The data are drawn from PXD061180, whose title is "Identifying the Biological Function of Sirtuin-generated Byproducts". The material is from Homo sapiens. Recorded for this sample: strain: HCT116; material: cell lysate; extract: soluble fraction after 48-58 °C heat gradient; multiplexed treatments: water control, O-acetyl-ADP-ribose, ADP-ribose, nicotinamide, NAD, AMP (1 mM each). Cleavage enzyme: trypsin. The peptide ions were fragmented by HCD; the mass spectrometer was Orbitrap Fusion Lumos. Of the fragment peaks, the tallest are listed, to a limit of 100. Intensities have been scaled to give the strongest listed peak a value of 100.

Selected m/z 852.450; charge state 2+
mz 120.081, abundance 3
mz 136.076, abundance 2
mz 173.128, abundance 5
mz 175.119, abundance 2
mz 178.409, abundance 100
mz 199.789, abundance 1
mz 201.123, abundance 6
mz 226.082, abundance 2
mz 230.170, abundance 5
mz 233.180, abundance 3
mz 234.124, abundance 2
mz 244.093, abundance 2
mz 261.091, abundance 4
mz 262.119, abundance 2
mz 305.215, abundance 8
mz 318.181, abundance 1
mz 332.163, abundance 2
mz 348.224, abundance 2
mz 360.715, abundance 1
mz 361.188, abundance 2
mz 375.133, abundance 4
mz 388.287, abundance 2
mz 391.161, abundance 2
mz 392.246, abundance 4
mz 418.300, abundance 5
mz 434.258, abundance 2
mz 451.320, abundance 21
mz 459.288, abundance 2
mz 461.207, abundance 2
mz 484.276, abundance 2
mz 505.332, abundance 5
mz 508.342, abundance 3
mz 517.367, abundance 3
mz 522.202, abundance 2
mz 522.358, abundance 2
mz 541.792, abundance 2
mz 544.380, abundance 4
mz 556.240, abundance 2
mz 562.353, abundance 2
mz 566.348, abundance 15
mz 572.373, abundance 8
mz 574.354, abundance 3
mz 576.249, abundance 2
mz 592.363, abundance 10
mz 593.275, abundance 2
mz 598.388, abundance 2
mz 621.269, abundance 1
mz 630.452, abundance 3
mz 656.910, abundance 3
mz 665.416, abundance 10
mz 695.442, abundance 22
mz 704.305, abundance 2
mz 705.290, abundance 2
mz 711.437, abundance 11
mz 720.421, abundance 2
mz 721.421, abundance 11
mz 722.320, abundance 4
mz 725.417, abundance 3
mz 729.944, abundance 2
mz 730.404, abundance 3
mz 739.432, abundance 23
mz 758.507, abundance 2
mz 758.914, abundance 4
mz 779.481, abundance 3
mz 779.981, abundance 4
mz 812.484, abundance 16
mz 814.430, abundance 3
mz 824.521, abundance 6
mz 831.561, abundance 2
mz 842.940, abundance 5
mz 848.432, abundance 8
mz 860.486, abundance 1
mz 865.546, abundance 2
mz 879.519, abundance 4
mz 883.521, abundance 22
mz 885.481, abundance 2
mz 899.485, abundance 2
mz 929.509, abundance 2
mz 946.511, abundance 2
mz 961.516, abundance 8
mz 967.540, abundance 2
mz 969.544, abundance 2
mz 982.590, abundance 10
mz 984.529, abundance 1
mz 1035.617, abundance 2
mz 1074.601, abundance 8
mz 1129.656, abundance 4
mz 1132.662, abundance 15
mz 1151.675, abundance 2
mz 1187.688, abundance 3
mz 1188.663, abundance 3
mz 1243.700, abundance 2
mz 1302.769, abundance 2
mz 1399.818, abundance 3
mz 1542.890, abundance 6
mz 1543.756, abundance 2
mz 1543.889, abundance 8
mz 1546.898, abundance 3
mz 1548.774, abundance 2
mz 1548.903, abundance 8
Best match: TVMENFVAFVDK(+304.21), 99%
Mods: a TMTpro tag on K12; Intensity explained: 26%; Bond coverage: 10 of 11; Protein match: Albumin (ALB, P02769); Stretches of unproven order: T1-V2
Fragment assignments: 451.320 -> y1, 566.348 -> y2, 665.416 -> y3, 812.484 -> y4, 883.521 -> y5, 982.590 -> y6, 1129.656 -> y7, 1243.700 -> y8, 201.123 -> b2, 332.163 -> b3, 461.207 -> b4, 722.320 -> b6, 704.305 -> b6-H2O, 705.290 -> b6-NH3, 173.128 -> a2, 318.181 -> internal FVA, 361.188 -> internal NFV, 375.133 -> internal MEN, 391.161 -> internal ENF, 522.202 -> internal MENF, 120.081 -> imm. F, 305.215 -> cleaved tag